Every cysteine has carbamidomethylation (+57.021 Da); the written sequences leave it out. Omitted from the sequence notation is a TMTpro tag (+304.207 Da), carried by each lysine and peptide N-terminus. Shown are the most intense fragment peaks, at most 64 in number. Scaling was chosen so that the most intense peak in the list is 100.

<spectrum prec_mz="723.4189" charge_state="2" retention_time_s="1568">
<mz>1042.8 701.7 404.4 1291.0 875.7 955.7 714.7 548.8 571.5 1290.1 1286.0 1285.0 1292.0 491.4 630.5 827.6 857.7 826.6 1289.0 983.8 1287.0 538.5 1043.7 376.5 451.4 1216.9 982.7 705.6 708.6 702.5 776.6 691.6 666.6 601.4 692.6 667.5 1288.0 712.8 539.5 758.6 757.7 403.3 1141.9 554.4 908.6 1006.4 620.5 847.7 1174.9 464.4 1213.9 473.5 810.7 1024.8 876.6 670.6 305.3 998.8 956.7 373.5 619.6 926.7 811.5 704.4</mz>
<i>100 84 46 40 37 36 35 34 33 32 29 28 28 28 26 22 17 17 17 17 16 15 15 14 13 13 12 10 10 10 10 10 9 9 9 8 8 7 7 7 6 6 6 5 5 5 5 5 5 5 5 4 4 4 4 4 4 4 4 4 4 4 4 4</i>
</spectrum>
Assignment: VSPTSVPTTPR
ID confidence: 99%
Modifications: only the fixed ones
Chemical formula: C57[13C]7H109N15[15N]2O20
Calculated mass: 1444.8210 Da
Precursor error: +1.5 ppm
Source protein: Sterol regulatory element-binding protein 2 (SREBF2, Q12772)
Protein positions: 116-126
Organism: Homo sapiens
Order taken from the database: P3-T4, P7-T8, P10-R11
Explained peaks:
y10: 1042.8
b1: 404.4
b6: 875.7
y9: 955.7
parent-18(2+): 714.7
y5: 571.5
b2: 491.4
b6-18: 857.7
y10 13C: 1043.7
a1: 376.5
b5: 776.6
b5-18: 758.6
y7: 757.7
y5-17: 554.4
a6: 847.7
b9: 1174.9
b2-18: 473.5
y10-18: 1024.8
b6 13C: 876.6
y6: 670.6
y9 13C: 956.7
y3: 373.5

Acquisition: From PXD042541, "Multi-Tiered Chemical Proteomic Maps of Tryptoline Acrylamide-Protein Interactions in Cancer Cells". Organism of origin: Homo sapiens. Conditions of this sample: strain: Ramos; material: cells. For digestion, trypsin was used. These are CID spectra. Fragment masses are of low resolution, good to about 0.5 m/z.